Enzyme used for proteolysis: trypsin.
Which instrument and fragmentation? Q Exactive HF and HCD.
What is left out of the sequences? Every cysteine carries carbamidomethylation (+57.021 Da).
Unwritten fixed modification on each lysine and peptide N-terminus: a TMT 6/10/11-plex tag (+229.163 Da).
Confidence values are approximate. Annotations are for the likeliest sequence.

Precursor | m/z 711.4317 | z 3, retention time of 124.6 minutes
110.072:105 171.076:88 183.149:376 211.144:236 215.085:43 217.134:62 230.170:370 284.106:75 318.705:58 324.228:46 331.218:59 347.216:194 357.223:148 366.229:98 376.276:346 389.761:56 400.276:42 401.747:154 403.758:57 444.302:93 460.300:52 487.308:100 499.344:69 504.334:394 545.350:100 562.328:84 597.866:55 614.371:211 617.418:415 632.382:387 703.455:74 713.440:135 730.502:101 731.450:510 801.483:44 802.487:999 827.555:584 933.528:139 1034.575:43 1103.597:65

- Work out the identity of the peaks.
  y1 at 376.276; y2 at 504.334; y3 at 617.418; y4 at 730.502; y5 at 827.555; b1 at 331.218; b2 at 444.302; b3 at 545.350; b4 at 632.382; b5 at 731.450; b6 at 802.487; b7 at 933.528; b8 at 1034.575; y2-NH3 at 487.308; b4-H2O at 614.371; b5-H2O at 713.440; b9-H2O at 1103.597; a5 at 703.455; int LP-CO at 183.149; int LP at 211.144; int LPI at 324.228; tag ion at 230.170

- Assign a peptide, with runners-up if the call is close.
  TITSVAMTSALPIIQK [0.99]

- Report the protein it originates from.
  Perilipin-2 (PLIN2, Q99541), residues 56 to 71.

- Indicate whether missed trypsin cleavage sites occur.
  No, none.